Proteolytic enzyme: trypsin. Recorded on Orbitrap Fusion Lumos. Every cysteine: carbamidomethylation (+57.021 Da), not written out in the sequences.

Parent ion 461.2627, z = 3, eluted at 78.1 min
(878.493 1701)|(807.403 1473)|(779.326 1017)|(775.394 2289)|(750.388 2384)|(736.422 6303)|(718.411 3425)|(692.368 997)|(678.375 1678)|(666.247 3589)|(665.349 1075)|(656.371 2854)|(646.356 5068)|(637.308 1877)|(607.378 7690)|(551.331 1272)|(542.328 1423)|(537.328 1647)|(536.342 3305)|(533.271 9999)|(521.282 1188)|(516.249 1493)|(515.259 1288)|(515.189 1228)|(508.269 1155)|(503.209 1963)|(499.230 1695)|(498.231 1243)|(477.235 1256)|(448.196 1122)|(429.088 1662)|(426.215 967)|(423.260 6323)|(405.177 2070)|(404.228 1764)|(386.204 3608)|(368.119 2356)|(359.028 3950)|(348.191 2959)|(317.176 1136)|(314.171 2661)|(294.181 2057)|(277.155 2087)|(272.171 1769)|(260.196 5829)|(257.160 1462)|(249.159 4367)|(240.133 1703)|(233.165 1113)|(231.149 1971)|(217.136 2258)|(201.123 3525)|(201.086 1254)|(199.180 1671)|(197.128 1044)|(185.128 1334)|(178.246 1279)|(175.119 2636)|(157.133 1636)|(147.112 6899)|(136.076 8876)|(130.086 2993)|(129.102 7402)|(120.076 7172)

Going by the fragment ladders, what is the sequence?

Precursor (3+) at m/z 461.2627: neutral mass 1380.766 Da.

The y series is read from the C-terminus and starts from water plus a proton (19.018):
y1 147.112: +128.094 = K
y2 260.196: +113.084 = L/I
y3 423.260: +163.064 = Y
y4 536.342: +113.082 = L/I
y5 607.378: +71.036 = A
y6 736.422: +129.044 = E
Mass difference, last y ion to MH+: 645.35 = an open gap

b ladder, starting at 1.007 for a proton, read from the N-terminus:
b2 257.160: +256.153 = tentatively K + Q, order unknown
b3 386.204: +129.044 = E
b4 533.271: +147.067 = F
b5 646.356: +113.085 = L/I
b6 775.394: +129.038 = E

Result: [gap 256.153]EFLEALYLK, incomplete where a mass is shown. Read L as L or I.

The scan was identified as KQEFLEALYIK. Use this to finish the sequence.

Gap 256.153 -> KQ (256.154)
The whole peptide comes to 1380.765 Da, against 1380.766 measured.

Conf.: 99%
Peak assignments:
147.112 y1
260.196 y2
423.260 y3
536.342 y4
607.378 y5
736.422 y6
257.160 b2
386.204 b3
533.271 b4
646.356 b5
775.394 b6
129.102 y1-H2O
130.086 y1-NH3
718.411 y6-H2O
240.133 b2-NH3
515.259 b4-H2O
516.249 b4-NH3
157.133 internal AL-CO
185.128 internal AL
201.086 internal EA
249.159 internal LY-CO
277.155 internal LY
314.171 internal LEA
348.191 internal ALY
405.177 internal QEF
477.235 internal EALY
136.076 Y immonium